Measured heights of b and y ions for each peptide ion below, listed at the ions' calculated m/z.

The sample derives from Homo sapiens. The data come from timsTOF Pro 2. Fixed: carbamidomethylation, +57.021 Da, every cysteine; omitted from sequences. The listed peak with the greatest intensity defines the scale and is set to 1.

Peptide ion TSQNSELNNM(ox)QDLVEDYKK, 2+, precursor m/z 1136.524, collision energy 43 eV
438.271 <0.64> y3 / 553.298 <0.33> y4 / 647.263 <0.40> b6 / 682.341 <0.58> y5 / 760.347 <1.00> b7 / 781.409 <0.37> y6 / 894.493 <0.34> y7 / 1135.468 <0.33> b10 / 1137.579 <0.31> y9 / 1284.614 <0.52> y10
1512.700 <0.75> y12

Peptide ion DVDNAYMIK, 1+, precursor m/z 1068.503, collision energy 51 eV
330.130 <0.40> b3 / 391.237 <0.19> y3 / 515.210 <0.62> b5 / 554.301 <0.54> y4 / 625.338 <1.00> y5 / 678.273 <0.80> b6 / 739.381 <0.56> y6 / 809.313 <0.75> b7 / 854.408 <0.20> y7 / 922.398 <0.35> b8
953.476 <0.21> y8

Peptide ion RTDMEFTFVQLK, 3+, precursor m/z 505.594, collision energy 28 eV
373.183 <0.56> b3 / 388.255 <0.28> y3 / 487.324 <0.53> y4 / 504.223 <0.68> b4 / 633.266 <0.89> b5 / 634.392 <0.50> y5 / 735.440 <1.00> y6 / 780.334 <0.34> b6 / 881.382 <0.34> b7 / 882.508 <0.56> y7
1011.551 <0.36> y8 / 1028.451 <0.08> b8 / 1127.519 <0.25> b9

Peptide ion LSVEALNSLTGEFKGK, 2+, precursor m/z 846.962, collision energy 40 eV
429.234 <0.84> b4 / 479.298 <0.67> y4 / 500.271 <0.78> b5 / 608.340 <0.40> y5 / 613.356 <0.52> b6 / 665.362 <0.66> y6 / 766.409 <0.71> y7 / 814.430 <0.80> b8 / 879.493 <0.77> y8 / 966.525 <0.28> y9
1080.568 <1.00> y10 / 1085.584 <0.42> b11 / 1193.652 <0.47> y11 / 1214.626 <0.72> b12 / 1264.690 <0.47> y12 / 1393.732 <0.58> y13

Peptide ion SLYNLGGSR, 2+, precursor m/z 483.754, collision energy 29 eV
262.151 <0.49> y2 / 319.172 <0.15> y3 / 376.194 <0.54> y4 / 478.230 <0.30> b4 / 489.278 <0.43> y5 / 603.321 <0.78> y6 / 766.384 <1.00> y7 / 879.468 <0.15> y8

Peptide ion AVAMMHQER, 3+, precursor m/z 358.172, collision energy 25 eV
242.150 <0.67> b3 / 416.184 <0.51> y6^2+ / 432.220 <1.00> y3 / 451.702 <0.49> y7^2+ / 569.279 <0.39> y4 / 700.320 <0.62> y5 / 831.360 <0.55> y6 / 902.397 <0.52> y7

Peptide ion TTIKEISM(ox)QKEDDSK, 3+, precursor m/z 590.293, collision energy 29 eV
234.145 <0.85> y2 / 349.172 <0.62> y3 / 425.201 <0.47> y7^2+ / 444.282 <0.83> b4 / 498.719 <0.64> y8^2+ / 542.235 <0.52> y9^2+ / 573.324 <0.55> b5 / 593.241 <0.78> y5 / 598.777 <1.00> y10^2+ / 653.340 <0.64> b11^2+
663.298 <0.88> y11^2+ / 686.408 <0.84> b6 / 710.853 <0.63> b12^2+ / 721.336 <0.42> y6 / 727.346 <0.87> y12^2+ / 768.367 <0.49> b13^2+ / 773.440 <0.48> b7 / 783.888 <0.93> y13^2+ / 849.395 <0.71> y7 / 920.476 <0.40> b8
1083.462 <0.46> y9 / 1325.589 <0.49> y11